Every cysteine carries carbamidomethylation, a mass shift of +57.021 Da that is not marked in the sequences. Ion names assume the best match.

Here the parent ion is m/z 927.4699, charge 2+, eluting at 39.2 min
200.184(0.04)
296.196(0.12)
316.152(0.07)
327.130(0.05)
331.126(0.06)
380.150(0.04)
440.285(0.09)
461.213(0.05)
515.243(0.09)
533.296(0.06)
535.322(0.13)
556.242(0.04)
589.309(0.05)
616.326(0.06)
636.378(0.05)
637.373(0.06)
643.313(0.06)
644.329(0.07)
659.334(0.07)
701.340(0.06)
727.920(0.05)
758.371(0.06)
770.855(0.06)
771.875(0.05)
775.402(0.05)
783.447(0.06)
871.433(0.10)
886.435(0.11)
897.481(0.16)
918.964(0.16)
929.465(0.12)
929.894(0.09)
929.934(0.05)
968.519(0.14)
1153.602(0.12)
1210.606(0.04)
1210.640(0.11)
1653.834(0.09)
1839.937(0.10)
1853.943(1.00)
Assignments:
m/z 296.196: b3-H2O
m/z 316.152: LSD internal
m/z 331.126: SDQ internal
m/z 461.213: QANF internal
m/z 535.322: y4
m/z 636.378: y5
m/z 644.329: b6
m/z 701.340: b7
m/z 758.371: b8
m/z 783.447: y6
m/z 886.435: b9
m/z 897.481: y7
m/z 918.964: p-NH3^2
m/z 968.519: y8
m/z 1153.602: y10
m/z 1210.606: y11
m/z 1653.834: y15
m/z 1853.943: p
Sequence: ISLSDQGGQANFTLQFK (99%)
Mods: none
Molecular formula: C82H128N22O27
Calculated mass: 1852.9319 Da
Bond coverage: 9 of 16
Measured neutral mass: 1852.925 Da

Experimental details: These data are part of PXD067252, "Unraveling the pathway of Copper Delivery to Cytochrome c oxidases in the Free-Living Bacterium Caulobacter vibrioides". Sample: Caulobacter vibrioides NA1000. The study examines how Caulobacter vibrioides delivers copper to its aa3-type and cbb3-type cytochrome c oxidases, including the roles of the FixI ATPase, the PccA chaperone, CtaG and the outer membrane receptor TccA. Label-free proteomics compared whole-cell proteomes of wild type and Cu-trafficking or oxidase mutants, and of cells grown aerobically or microaerobically in PYE medium. Enzyme: trypsin. Which instrument? timsTOF Pro.